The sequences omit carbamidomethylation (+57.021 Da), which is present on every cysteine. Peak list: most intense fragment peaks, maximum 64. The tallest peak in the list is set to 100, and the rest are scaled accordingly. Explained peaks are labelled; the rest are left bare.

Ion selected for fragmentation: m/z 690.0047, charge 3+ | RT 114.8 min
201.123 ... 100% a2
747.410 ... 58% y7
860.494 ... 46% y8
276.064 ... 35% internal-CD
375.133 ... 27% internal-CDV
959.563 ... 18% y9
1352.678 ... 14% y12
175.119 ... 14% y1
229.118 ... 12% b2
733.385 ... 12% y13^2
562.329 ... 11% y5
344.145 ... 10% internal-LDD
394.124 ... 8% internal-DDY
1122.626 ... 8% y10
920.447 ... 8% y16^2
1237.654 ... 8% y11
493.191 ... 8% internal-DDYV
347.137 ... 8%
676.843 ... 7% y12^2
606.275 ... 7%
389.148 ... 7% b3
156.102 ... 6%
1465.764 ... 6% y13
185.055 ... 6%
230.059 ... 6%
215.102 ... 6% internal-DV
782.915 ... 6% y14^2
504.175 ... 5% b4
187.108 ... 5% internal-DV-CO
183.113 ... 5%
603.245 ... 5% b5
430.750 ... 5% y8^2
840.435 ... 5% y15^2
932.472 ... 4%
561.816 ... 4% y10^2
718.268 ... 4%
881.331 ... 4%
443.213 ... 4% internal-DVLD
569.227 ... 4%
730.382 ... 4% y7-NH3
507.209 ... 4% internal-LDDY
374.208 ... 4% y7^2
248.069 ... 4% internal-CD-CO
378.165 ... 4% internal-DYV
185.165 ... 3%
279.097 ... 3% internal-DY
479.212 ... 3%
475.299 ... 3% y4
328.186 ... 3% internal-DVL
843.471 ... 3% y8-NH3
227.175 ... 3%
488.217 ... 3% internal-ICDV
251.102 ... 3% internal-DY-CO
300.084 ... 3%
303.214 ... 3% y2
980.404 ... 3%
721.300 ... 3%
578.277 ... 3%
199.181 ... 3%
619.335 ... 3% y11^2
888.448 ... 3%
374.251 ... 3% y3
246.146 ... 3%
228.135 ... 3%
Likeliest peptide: DICDVLDDYVIGQSTAKR
Estimated probability: 99%
Precursor neutral mass: 2066.992 Da | Order not shown by the fragments: D1-I2, G12-Q13

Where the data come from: Species in the dataset: Alteromonas macleodii and Ruegeria pomeroyi DSS-3. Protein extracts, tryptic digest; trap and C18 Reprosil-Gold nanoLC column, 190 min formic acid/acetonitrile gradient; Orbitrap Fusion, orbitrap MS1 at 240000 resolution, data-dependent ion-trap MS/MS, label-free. The sample: strain: DSS-3; material: cells; medium: acetate. Protein cleavage by trypsin. The peptides were measured on Orbitrap Fusion.